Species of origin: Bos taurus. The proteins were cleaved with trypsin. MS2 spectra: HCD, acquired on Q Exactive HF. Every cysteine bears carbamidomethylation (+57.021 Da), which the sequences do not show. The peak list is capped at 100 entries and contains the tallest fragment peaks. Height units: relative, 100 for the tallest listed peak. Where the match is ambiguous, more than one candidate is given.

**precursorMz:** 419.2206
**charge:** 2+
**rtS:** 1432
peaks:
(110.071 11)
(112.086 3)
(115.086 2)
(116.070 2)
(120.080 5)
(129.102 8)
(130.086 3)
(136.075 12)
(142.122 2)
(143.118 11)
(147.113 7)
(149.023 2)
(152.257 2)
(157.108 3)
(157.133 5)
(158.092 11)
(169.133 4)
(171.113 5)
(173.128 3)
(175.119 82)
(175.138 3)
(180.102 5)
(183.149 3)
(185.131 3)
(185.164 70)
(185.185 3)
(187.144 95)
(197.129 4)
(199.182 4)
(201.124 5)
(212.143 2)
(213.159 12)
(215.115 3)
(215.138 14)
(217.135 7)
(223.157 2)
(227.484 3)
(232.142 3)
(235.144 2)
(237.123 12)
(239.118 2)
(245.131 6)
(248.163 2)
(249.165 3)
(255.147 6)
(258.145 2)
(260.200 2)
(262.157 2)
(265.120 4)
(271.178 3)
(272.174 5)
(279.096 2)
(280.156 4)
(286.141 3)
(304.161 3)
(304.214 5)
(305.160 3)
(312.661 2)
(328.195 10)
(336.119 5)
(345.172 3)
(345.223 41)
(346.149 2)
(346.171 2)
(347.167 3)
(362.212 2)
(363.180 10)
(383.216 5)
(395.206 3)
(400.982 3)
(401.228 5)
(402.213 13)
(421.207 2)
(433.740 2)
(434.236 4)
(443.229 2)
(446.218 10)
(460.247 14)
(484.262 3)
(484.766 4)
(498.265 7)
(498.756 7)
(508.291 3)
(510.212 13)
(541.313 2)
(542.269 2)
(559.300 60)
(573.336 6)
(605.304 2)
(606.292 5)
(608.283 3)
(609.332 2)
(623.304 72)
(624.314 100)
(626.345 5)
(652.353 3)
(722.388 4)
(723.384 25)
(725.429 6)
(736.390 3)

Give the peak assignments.
175.119 is y(1), 232.142 is y(2), 363.180 is y(3), 510.212 is y(4), 623.304 is y(5), 736.390 is y(6), 215.138 is b(2), 606.292 is b(5), 157.108 is y(1)-H2O, 158.092 is y(1)-NH3, 215.115 is y(2)-NH3, 345.172 is y(3)-H2O, 346.149 is y(3)-NH3, 446.218 is y(4)-CH4SO, 559.300 is y(5)-CH4SO, 197.129 is b(2)-H2O, 187.144 is a(2), 112.086 is imm(R-NH3)

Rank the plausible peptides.
TILM[Oxidation]MGR
Estimated confidence: near certain, 99%

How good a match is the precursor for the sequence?
With a calculated m/z of 419.2197, the error comes to +2.2 ppm.